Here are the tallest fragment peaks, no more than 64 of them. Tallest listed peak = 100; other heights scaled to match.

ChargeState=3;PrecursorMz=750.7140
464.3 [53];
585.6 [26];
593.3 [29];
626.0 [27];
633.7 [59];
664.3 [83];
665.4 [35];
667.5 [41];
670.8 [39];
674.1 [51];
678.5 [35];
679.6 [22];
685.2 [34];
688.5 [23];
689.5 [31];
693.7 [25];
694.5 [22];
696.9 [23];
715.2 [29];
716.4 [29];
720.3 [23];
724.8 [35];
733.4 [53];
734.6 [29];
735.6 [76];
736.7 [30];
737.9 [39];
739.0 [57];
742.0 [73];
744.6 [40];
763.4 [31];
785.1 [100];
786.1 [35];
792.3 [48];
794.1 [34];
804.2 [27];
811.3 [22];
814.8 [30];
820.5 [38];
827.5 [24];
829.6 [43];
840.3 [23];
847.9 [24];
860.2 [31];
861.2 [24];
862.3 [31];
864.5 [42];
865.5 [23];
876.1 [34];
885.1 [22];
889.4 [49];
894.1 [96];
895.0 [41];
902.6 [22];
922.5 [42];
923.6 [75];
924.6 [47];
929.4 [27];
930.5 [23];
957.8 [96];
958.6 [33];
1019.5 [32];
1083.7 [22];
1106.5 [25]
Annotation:
  464.3 y4
  593.3 y5
  664.3 y6
  665.4 y6 13C
  693.7 b13++
  763.4 y7
  794.1 b15++
  827.5 b8-NH3
  829.6 b16++
  864.5 y8
  865.5 y8 13C
  885.1 b17-H2O++
  894.1 b17++
  922.5 b18++
  958.6 b9
  1106.5 y10
Match: LSISGRDDNSVELTVAEGPYK (prob. 90%)
Molecular formula: C96H156N26O36
Monoisotopic mass: 2249.1176 Da
Mass error: +1.2 ppm
Backbone bonds with an ion: 8 of 20
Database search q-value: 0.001
Protein match: Neutral alpha-glucosidase AB (GANAB, F7C4H8)
Organism: Equus caballus
Neutral mass: 2249.120 Da

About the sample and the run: Sample: Equus caballus. The digest was prepared with trypsin. The instrument used was Orbitrap Fusion. Fragment tolerance: 0.5 m/z.